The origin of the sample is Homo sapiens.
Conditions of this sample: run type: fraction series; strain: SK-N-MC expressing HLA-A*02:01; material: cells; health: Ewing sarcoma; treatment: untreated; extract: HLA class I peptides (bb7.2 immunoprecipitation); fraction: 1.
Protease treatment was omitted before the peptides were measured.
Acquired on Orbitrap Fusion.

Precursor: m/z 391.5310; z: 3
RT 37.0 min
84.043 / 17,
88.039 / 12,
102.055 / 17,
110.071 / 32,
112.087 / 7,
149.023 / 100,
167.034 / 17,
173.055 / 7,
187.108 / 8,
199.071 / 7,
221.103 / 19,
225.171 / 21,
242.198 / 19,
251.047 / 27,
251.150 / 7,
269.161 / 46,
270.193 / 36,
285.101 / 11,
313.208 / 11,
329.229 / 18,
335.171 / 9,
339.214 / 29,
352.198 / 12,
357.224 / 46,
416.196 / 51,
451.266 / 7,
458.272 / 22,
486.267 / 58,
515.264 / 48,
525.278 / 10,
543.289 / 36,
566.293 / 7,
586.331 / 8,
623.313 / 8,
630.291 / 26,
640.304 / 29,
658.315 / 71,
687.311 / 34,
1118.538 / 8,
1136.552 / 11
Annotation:
269.161	y(2)
416.196	y(3)
515.264	y(4)
630.291	y(5)
687.311	y(6)
270.193	b(2)
357.224	b(3)
486.267	b(4)
543.289	b(5)
658.315	b(6)
251.150	y(2)-H2O
352.198	y(3)-CH4SO
451.266	y(4)-CH4SO
566.293	y(5)-CH4SO
623.313	y(6)-CH4SO
339.214	b(3)-H2O
525.278	b(5)-H2O
640.304	b(6)-H2O
242.198	a(2)
329.229	a(3)
458.272	a(4)
173.055	int GD
285.101	int M[+15.9949]H
84.043	E-H2O immonium
88.039	D immonium
102.055	E immonium
110.071	H immonium
112.087	R-NH3 immonium
Candidates:
1. RLSEGDVM[+15.9949]HL, 0.99
PTMs: oxidation on M8
Calculated monoisotopic mass: 1171.5656 Da
Precursor error: +4.8 ppm
Share of listed intensity explained: 75%
Neutral mass: 1171.571 Da
Residues the ladder does not order: R1-L2, H9-L10